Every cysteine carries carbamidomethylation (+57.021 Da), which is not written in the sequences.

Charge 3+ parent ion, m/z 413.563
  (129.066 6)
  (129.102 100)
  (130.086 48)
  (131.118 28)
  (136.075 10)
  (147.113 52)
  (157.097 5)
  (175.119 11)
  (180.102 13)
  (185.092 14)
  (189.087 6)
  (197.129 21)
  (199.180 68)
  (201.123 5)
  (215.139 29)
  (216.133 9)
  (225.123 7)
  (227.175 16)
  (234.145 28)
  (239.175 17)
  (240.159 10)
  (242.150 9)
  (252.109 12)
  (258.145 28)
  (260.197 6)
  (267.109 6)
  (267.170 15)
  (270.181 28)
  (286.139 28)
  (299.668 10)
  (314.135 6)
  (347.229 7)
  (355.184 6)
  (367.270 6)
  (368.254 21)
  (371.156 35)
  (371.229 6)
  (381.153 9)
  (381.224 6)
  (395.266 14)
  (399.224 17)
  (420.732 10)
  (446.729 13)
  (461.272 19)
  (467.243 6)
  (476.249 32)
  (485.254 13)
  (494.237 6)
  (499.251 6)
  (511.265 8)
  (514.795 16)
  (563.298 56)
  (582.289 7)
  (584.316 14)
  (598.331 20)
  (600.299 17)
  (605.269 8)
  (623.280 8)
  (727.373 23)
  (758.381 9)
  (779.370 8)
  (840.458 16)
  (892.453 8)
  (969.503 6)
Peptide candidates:
1. LK[Formyl]EIEHNLSK (strong)
2. [Formyl]-LKEIEHNLSK (very weak)
Same sequence; the site is what is uncertain.
Modifications: formylation on K2
Chemical formula: C54H91N15O18
Calculated mass: 1237.6667 Da
Share of listed intensity explained: 49%
Protein's organism: Homo sapiens
Order taken from the database: none
Labelled peaks (first sequence): 129.10 y1-H2O | 130.09 y1-NH3 | 147.11 y1 | 216.13 y2-H2O | 234.15 y2 | 270.18 b2 | 299.67 y5²⁺ | 347.23 y3 | 355.18 y6-H2O²⁺ | 371.23 a3 | 381.15 int(EHN) | 399.22 b3 | 420.73 y7²⁺ | 446.73 b7²⁺ | 461.27 y4 | 476.25 y8-H2O²⁺ | 485.25 y8²⁺ | 494.24 int(IEHN) | 563.30 y9²⁺ | 598.33 y5 | 727.37 y6 | 840.46 y7 | 892.45 b7 | 969.50 y8

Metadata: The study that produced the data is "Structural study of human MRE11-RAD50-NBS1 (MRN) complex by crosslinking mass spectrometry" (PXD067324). Taxon: Homo sapiens. The sample: material: purified recombinant MRN complex with ATM and DNA; strain: Expi293F (expression host); treatment: BS3 crosslinking with 80 bp dsDNA, ATP and ATM; extract: in-gel trypsin digest. The sample was digested using trypsin. The spectra were recorded on Orbitrap Exploris 480. Charge deconvolution was applied to those fragments whose charge was readable.